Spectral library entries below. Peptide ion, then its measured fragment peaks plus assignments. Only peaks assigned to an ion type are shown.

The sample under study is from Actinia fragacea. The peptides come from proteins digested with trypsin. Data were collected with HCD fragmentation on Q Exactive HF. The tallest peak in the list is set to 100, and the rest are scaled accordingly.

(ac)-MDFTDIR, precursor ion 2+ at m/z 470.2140
Masse 104.0527, Int. 45 <M immonium>
Masse 120.0803, Int. 68 <F immonium>
Masse 146.0627, Int. 67 <a1>
Masse 174.0576, Int. 45 <b1>
Masse 175.1179, Int. 16 <y1>
Masse 288.2015, Int. 100 <y2>
Masse 289.0838, Int. 11 <b2>
Masse 403.2266, Int. 9 <y3>
Masse 504.2756, Int. 49 <y4>
Masse 651.3411, Int. 28 <y5>
Masse 766.3693, Int. 57 <y6>
Probability correct: 99%

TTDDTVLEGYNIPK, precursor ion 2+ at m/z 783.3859
Masse 102.0549, Int. 14 <E immonium>
Masse 129.1018, Int. 40 <y1-H2O>
Masse 130.0857, Int. 43 <y1-NH3>
Masse 136.0750, Int. 81 <Y immonium>
Masse 147.1120, Int. 37 <y1>
Masse 173.1276, Int. 14 <TV-CO internal>
Masse 175.1070, Int. 44 <a2>
Masse 185.0911, Int. 26 <b2-H2O>
Masse 201.1225, Int. 20 <TV internal>
Masse 203.1015, Int. 37 <b2>
Masse 217.0813, Int. 12 <TD internal>
Masse 226.1539, Int. 13 <y2-H2O>
Masse 243.1332, Int. 13 <LE internal>
Masse 244.1643, Int. 100 <y2>
Masse 300.1176, Int. 17 <b3-H2O>
Masse 300.1541, Int. 15 <LEG internal>
Masse 314.0969, Int. 21 <TDD-H2O internal>
Masse 332.1066, Int. 26 <TDD internal>
Masse 335.1329, Int. 17 <GYN internal>
Masse 415.1435, Int. 20 <b4-H2O>
Masse 433.1534, Int. 20 <b4>
Masse 516.1905, Int. 20 <b5-H2O>
Masse 534.2012, Int. 14 <b5>
Masse 615.2584, Int. 14 <b6-H2O>
Masse 691.3745, Int. 42 <y6>
Masse 820.4171, Int. 32 <y7>
Masse 933.4997, Int. 60 <y8>
Masse 1032.5742, Int. 20 <y9>
Masse 1133.6177, Int. 11 <y10>
Masse 1363.6627, Int. 15 <y12>
Masse 1364.6603, Int. 16 <y12 isotope>
Probability correct: 99%

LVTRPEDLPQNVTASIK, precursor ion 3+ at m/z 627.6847
Masse 102.0549, Int. 6 <E immonium>
Masse 129.1018, Int. 17 <y1-H2O>
Masse 130.0859, Int. 8 <y1-NH3>
Masse 147.1122, Int. 19 <y1>
Masse 185.1641, Int. 26 <a2>
Masse 201.1224, Int. 5 <y4-NH3(2+)>
Masse 213.1587, Int. 11 <b2>
Masse 226.1177, Int. 19 <PQ internal>
Masse 229.1174, Int. 6 <DL internal>
Masse 340.1601, Int. 8 <PQN internal>
Masse 347.2272, Int. 10 <y3>
Masse 406.2161, Int. 6 <b7(2+)>
Masse 418.2643, Int. 6 <y4>
Masse 454.2275, Int. 21 <DLPQ internal>
Masse 462.7601, Int. 5 <b8(2+)>
Masse 470.7564, Int. 15 <y9-NH3(2+)>
Masse 479.2693, Int. 38 <y9(2+)>
Masse 519.3109, Int. 23 <y5>
Masse 618.3809, Int. 12 <y6>
Masse 732.4208, Int. 31 <y7>
Masse 811.4270, Int. 100 <b7>
Masse 826.4360, Int. 7 <y15-NH3(2+)>
Masse 834.9467, Int. 15 <y15(2+)>
Masse 843.4538, Int. 10 <y8-NH3>
Masse 860.4810, Int. 13 <y8>
Masse 924.5099, Int. 65 <b8>
Masse 957.5307, Int. 24 <y9>
Masse 1070.6134, Int. 10 <y10>
Probability correct: 99%

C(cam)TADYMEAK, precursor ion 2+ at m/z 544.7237
Masse 102.0555, Int. 14 <E immonium>
Masse 104.0534, Int. 10 <M immonium>
Masse 129.1026, Int. 66 <y1-H2O>
Masse 130.0866, Int. 29 <y1-NH3>
Masse 133.0433, Int. 82 <a1>
Masse 136.0759, Int. 40 <Y immonium>
Masse 147.1130, Int. 54 <y1>
Masse 173.0923, Int. 8 <TA internal>
Masse 200.1395, Int. 14 <y2-H2O>
Masse 201.1236, Int. 17 <y2-NH3>
Masse 218.1503, Int. 75 <y2>
Masse 234.0910, Int. 87 <a2>
Masse 244.0754, Int. 27 <b2-H2O>
Masse 261.0905, Int. 16 <ME internal>
Masse 262.0856, Int. 37 <b2>
Masse 267.1167, Int. 10 <YM-CO internal>
Masse 279.0979, Int. 11 <DY internal>
Masse 295.1110, Int. 11 <YM internal>
Masse 315.1122, Int. 23 <b3-H2O>
Masse 329.1820, Int. 36 <y3-H2O>
Masse 332.1284, Int. 8 <MEA internal>
Masse 333.1231, Int. 8 <b3>
Masse 347.1929, Int. 34 <y3>
Masse 350.1349, Int. 28 <ADY internal>
Masse 410.1373, Int. 9 <DYM internal>
Masse 424.1533, Int. 11 <YME internal>
Masse 448.1504, Int. 10 <b4>
Masse 478.2328, Int. 37 <y4>
Masse 535.7172, Int. 8 <precursor-H2O(2+)>
Masse 539.1813, Int. 8 <DYME internal>
Masse 641.2962, Int. 57 <y5>
Masse 756.3221, Int. 58 <y6>
Masse 827.3596, Int. 100 <y7>
Masse 928.4066, Int. 32 <y8>
Probability correct: 99%